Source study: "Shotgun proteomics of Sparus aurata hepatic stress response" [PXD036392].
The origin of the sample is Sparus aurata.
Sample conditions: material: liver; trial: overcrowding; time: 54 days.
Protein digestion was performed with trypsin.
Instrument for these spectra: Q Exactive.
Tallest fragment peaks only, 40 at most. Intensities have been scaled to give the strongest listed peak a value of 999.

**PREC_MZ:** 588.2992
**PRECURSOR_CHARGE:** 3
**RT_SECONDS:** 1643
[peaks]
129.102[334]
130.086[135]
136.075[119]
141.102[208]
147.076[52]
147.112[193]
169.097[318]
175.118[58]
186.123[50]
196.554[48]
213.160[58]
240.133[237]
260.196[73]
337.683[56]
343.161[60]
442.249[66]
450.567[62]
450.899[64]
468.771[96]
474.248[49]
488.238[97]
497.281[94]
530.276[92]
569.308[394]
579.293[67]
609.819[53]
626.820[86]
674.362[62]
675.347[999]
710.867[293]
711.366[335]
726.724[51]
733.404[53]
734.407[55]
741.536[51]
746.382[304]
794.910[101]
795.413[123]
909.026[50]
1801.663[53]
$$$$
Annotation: 175.118 (y1 +R), 497.281 (y5), 468.771 (y9^2+), 569.308 (y11^2+ +SN), 626.820 (y12^2+ +D), 675.347 (y13^2+ +P), 710.867 (y14^2+ +A), 746.382 (y15^2+ +A), 794.910 (y16^2+ +P), 530.276 (y16^3+), 343.161 (b4), 733.404 (y7-NH3), 147.076 (a2), 141.102 (internal PA-CO), 169.097 (internal PA), 240.133 (internal PAA), 711.366 (y14^2+ isotope), 795.413 (y16^2+ isotope)
Proposed sequence: SSPAAPDSNSVPRPAPGR
Conf.: firm
Modified residues: none | Theoretical neutral mass: 1761.8758 Da | Mass error: -0.0 ppm | Matched intensity: 68% | Source protein: PDZ and LIM domain 5b (PDLIM5, A0A671XU18) | Species: Sparus aurata | Observed mass: 1761.876 Da | Residues the ladder does not order: S8-N9, S10-R13, P14-G17